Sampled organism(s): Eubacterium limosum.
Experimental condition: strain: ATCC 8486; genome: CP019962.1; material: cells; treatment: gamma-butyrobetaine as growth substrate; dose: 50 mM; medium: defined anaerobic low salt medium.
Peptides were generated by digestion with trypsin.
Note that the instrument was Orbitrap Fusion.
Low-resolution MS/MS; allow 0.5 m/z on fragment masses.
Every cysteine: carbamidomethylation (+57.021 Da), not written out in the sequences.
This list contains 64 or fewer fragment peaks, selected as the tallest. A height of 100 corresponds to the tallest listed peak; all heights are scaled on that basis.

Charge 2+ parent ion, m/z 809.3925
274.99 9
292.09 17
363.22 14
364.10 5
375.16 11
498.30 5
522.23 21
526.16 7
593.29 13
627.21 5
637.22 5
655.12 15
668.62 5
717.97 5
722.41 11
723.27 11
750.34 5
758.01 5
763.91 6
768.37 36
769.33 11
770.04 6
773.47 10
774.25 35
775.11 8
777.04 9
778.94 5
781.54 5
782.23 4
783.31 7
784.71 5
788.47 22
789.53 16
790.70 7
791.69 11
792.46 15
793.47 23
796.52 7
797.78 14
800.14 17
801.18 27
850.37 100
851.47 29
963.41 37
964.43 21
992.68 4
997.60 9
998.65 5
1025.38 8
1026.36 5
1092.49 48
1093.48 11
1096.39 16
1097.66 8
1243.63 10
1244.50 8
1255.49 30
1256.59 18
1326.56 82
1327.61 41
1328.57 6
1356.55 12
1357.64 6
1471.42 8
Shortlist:
* YQAYEIGAEAFIDK	0.99
Mods: none; Monoisotopic mass: 1616.7722 Da; Mass error: -1.1 ppm; Share of listed intensity explained: 71%; Bond coverage: 11 of 13; Source protein: Stage 0 sporulation protein A homolog (B2M23_09620, A0AAC9QU50); Residues: 90-103; Species: Eubacterium limosum
Fragment matches:
y3 375.16
y4 522.23
y5 593.29
y6 722.41
y7 793.47
y8 850.37
y9 963.41
y10 1092.49
y11 1255.49
y12 1326.56
b2 292.09
b3 363.22
b4 526.16
b5 655.12
b6 768.37
b9 1025.38
b10 1096.39
b11 1243.63
b12 1356.55
b2-NH3 274.99
b5-H2O 637.22
b6-H2O 750.34
a4 498.30
a5 627.21
precursor-H2O^2 800.14
b6 iso1 769.33
y8 iso1 851.47
y9 iso1 964.43
b9 iso1 1026.36
y10 iso1 1093.48
b11 iso1 1244.50
y11 iso1 1256.59
y12 iso1 1327.61
b12 iso1 1357.64